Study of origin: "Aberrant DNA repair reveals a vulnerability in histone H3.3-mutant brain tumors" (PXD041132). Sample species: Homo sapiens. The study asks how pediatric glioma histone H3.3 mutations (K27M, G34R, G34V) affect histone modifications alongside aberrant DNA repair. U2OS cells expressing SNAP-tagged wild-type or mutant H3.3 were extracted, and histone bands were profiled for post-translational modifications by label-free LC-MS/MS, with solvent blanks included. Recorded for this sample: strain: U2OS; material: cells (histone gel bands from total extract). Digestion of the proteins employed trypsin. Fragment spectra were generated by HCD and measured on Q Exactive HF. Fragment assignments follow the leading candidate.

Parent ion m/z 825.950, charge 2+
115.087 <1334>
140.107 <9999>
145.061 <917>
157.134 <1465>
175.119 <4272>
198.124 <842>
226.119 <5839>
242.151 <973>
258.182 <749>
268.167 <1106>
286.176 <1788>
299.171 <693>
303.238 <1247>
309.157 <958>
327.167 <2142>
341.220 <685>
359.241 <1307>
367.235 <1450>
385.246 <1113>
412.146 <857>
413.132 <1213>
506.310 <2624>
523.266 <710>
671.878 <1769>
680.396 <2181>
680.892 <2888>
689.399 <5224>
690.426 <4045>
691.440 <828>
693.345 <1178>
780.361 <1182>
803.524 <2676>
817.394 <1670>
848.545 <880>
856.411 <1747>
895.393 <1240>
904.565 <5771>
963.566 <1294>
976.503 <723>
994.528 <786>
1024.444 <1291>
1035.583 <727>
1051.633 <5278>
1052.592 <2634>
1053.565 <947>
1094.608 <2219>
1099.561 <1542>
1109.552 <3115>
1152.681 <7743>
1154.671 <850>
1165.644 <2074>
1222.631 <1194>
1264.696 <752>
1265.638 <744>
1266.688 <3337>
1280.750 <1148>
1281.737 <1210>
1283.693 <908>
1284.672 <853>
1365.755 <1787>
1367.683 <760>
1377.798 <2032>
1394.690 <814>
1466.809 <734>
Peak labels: y1 +R = 175.119, y2 +K(prop) = 359.241, y3 +F = 506.310, y4 +K(prop) = 690.426, y6 +TL = 904.565, y7 +F = 1051.633, y8 +T = 1152.681, y9 +Q = 1280.750, y10 +P = 1377.798, y10(2+) = 689.399, b2 +SG = 145.061, y10-H2O(2+) = 680.396, y10-NH3(2+) = 680.892, int(PQT-H2O) = 309.157, int(PQT) = 327.167
Best match: SGEPQTFTLK(prop)FK(prop)R - strong
Modified residues: propionylation on K10 and propionylation on K12
Elemental formula: C76H119N19O22
Measured neutral mass: 1649.885 Da
Order not shown by the fragments: S1-G2, T8-L9